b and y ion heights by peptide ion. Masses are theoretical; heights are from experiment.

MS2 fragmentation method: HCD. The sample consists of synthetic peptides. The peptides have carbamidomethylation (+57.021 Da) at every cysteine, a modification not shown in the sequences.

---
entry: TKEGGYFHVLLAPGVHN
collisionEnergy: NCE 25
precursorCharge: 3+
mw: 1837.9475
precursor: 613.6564
productMz: [133.06, 230.15, 262.13, 270.12, 359.19, 460.27, 460.72, 510.25, 523.26, 528.80, 566.79, 594.30, 602.34, 623.33, 658.85, 707.38, 712.38, 735.89, 740.89, 783.37, 785.42, 805.41, 820.47, 919.54, 920.43]
I: [82, 32, 4, 15, 11, 18, 42, 45, 43, 4, 38, 31, 4, 23, 25, 24, 6, 4, 27, 6, 9, 100, 30, 9, 6]
ann: ["y1", "b2", "y5^2", "y2", "b3", "y9^2", "b8^2", "b9^2", "y5", "y10^2", "b10^2", "y6", "y11^2", "b11^2", "b12^2", "y7", "y13^2", "b14^2", "y14^2", "b7", "b15^2", "y15^2", "y8", "y9", "b8"]

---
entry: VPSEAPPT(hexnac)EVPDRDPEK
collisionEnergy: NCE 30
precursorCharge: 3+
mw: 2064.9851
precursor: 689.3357
productMz: [147.11, 197.13, 276.16, 284.16, 322.67, 373.21, 413.20, 428.71, 478.25, 484.24, 488.24, 581.29, 644.34, 743.36, 759.36, 791.88, 827.40, 847.40, 856.42, 891.92, 935.44, 955.48, 983.97, 1210.58]
I: [13, 25, 4, 9, 5, 100, 22, 8, 8, 62, 2, 6, 14, 1, 2, 36, 5, 4, 60, 3, 9, 15, 4, 4]
ann: ["y1", "b2", "y2", "b3", "y5^2", "y3", "b4", "y7^2", "y8^2", "b5", "y4", "b6", "y5", "y11^2", "y6", "y12^2", "y13^2", "b14^2", "y7", "y14^2", "y15^2", "y8", "y16^2", "b10"]

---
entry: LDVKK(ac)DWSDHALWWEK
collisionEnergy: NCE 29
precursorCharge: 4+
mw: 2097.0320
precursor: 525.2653
productMz: [147.11, 229.12, 276.16, 371.21, 422.88, 462.23, 485.25, 542.76, 586.28, 590.96, 623.98, 633.81, 648.31, 651.32, 662.32, 669.33, 679.32, 725.87, 736.83, 741.41, 761.40, 821.89, 832.44, 885.93, 969.49, 1171.55]
I: [13, 14, 7, 2, 3, 9, 11, 2, 11, 26, 60, 3, 14, 1, 100, 7, 16, 2, 10, 2, 12, 22, 11, 11, 2, 2]
ann: ["y1", "b2", "y2", "b6^2", "b10^3", "y3", "y7^2", "y8^2", "y9^2", "y13^3", "y14^3", "b10^2", "y4", "b15^3", "y15^3", "b11^2", "y10^2", "b12^2", "y11^2", "b6", "y5", "y12^2", "y6", "y13^2", "y7", "y9"]

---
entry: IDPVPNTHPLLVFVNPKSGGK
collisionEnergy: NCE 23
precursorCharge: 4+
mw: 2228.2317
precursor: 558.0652
productMz: [229.12, 326.17, 425.24, 452.61, 573.34, 602.34, 635.36, 667.71, 678.41, 687.38, 706.06, 786.45, 797.46, 903.01, 933.52]
I: [32, 2, 2, 2, 3, 100, 5, 54, 4, 2, 11, 1, 1, 29, 1]
ann: ["b2", "b3", "b4", "y13^3", "y6", "y17^3", "y18^3", "y19^3", "y13^2", "y7", "y20^3", "y8", "y15^2", "y17^2", "y9"]

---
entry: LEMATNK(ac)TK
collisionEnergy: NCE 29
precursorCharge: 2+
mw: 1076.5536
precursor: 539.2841
productMz: [147.11, 243.13, 248.16, 352.70, 374.17, 418.22, 418.27, 445.21, 532.31, 633.36, 704.39, 835.43, 964.48]
I: [4, 69, 3, 2, 7, 6, 4, 2, 10, 34, 46, 100, 20]
ann: ["y1", "b2", "y2", "y6^2", "b3", "y7^2", "y3", "b4", "y4", "y5", "y6", "y7", "y8"]

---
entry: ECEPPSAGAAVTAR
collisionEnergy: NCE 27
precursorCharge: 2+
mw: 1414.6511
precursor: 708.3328
productMz: [290.08, 347.20, 419.12, 446.27, 450.75, 499.27, 517.31, 588.35, 645.37, 716.40, 771.30, 803.44, 900.49, 997.54, 1126.59]
I: [6, 3, 4, 2, 6, 100, 3, 1, 12, 5, 1, 3, 15, 33, 6]
ann: ["b2", "y3", "b3", "y4", "y10^2", "y11^2", "y5", "y6", "y7", "y8", "b7", "y9", "y10", "y11", "y12"]

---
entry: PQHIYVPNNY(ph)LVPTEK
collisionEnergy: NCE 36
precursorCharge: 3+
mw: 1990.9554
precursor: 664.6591
productMz: [147.11, 226.12, 276.16, 320.17, 363.18, 377.20, 474.26, 476.26, 532.27, 573.32, 627.79, 639.32, 653.78, 686.41, 738.39, 929.44, 949.49, 1043.48, 1157.52, 1254.58]
I: [10, 8, 12, 5, 30, 11, 100, 29, 2, 16, 13, 36, 2, 9, 34, 4, 2, 4, 3, 2]
ann: ["y1", "b2", "y2", "b5^2", "b3", "y3", "y4", "b4", "b9^2", "y5", "y10^2", "b5", "b10^2", "y6", "b6", "y7", "b8", "y8", "y9", "y10"]

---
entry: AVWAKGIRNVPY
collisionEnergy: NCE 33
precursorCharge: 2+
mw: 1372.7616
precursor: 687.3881
productMz: [171.11, 182.08, 279.13, 357.19, 378.20, 428.23, 473.78, 498.79, 509.30, 548.32, 556.32, 596.85, 602.34, 613.35, 648.35, 651.87, 726.43, 761.43, 818.45, 882.53, 946.55, 996.57, 1017.58, 1095.64, 1203.66]
I: [11, 4, 98, 34, 2, 14, 13, 13, 9, 9, 2, 2, 30, 4, 15, 4, 2, 10, 100, 2, 69, 13, 70, 39, 34]
ann: ["b2", "y1", "y2", "b3", "y3", "b4", "y8^2", "b9^2", "y9^2", "b10^2", "b5", "b11^2", "y10^2", "b6", "y5", "y11^2", "b7", "y6", "y7", "b8", "y8", "b9", "y9", "b10", "y10"]